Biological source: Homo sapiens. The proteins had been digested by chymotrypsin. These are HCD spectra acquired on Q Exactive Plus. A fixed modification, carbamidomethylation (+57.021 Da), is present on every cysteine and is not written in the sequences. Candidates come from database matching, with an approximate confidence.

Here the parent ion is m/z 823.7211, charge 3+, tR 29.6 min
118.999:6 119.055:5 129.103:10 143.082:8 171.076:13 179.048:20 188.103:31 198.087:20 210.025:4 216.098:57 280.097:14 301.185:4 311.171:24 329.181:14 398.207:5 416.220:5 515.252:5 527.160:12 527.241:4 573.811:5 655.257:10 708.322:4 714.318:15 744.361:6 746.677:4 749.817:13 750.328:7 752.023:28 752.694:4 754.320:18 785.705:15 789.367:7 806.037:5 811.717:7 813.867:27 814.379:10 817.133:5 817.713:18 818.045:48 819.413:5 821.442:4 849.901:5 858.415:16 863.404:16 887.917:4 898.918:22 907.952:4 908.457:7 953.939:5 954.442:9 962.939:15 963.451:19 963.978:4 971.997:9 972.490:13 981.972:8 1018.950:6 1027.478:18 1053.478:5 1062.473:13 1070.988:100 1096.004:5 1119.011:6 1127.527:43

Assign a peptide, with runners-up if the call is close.
NTISEQAVKASRSNNDVKCSTC
Certainty: 0.99
Other possibilities: none

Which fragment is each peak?
179.048 [y1], 188.103 [a2], 198.087 [b2-H2O], 216.098 [b2], 280.097 [y2], 301.185 [a3], 311.171 [b3-H2O], 329.181 [b3], 398.207 [b4-H2O], 416.220 [b4], 527.160 [y4], 527.241 [b5-H2O], 655.257 [y5], 744.361 [b7], 749.817 [y13^2], 752.023 [y20^3], 754.320 [y6], 785.705 [y21^3], 813.867 [y14^2], 817.713 [parent-H2O^3], 818.045 [parent-NH3^3], 849.901 [b16-NH3^2], 858.415 [b16^2], 863.404 [y15^2], 898.918 [y16^2], 907.952 [b17^2], 908.457 [b17^2 isotope], 953.939 [y17-H2O^2], 954.442 [y17-NH3^2], 962.939 [y17^2], 971.997 [b18^2], 972.490 [b18^2 isotope], 1018.950 [y18-NH3^2], 1027.478 [y18^2], 1062.473 [y19-NH3^2], 1070.988 [y19^2], 1119.011 [y20-NH3^2], 1127.527 [y20^2]